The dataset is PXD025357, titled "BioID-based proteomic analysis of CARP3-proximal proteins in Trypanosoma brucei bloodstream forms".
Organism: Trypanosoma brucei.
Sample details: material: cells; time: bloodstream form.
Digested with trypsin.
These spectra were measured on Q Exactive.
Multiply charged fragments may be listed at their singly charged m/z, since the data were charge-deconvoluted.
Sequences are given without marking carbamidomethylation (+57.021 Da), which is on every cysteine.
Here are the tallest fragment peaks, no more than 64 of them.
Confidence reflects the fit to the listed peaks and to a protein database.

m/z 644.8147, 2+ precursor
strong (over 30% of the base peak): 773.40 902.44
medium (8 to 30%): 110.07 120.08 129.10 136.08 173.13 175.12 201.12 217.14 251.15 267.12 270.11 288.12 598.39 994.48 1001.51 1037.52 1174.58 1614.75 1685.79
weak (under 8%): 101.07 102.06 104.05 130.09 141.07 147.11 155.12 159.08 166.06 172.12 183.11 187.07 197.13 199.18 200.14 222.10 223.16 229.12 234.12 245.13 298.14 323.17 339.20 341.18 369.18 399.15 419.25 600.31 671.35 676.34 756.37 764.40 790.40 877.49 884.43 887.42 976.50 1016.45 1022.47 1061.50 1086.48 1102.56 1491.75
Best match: ADTVEPQELMR
Confidence: confident, 99%
Molecular formula: C53H89N15O20S
Calculated mass: 1287.6129 Da
Precursor mass error: +1.5 ppm
Matched intensity: 53%
Organism: Trypanosoma brucei
Observed mass: 1287.615 Da
Annotated peaks:
  101.07 imm Q
  102.06 imm E
  104.05 imm M
  159.08 a2
  173.13 int. TV-CO
  175.12 y1
  183.11 int. TV-H2O
  187.07 b2
  201.12 int. TV
  217.14 int. LM-CO
  229.12 int. VE
  245.13 int. LM
  270.11 b3-H2O
  288.12 b3
  369.18 b4-H2O
  419.25 y3
  676.34 y5
  756.37 y6-NH3
  773.40 y6
  884.43 y7-H2O
  902.44 y7
  1001.51 y8
  1102.56 y9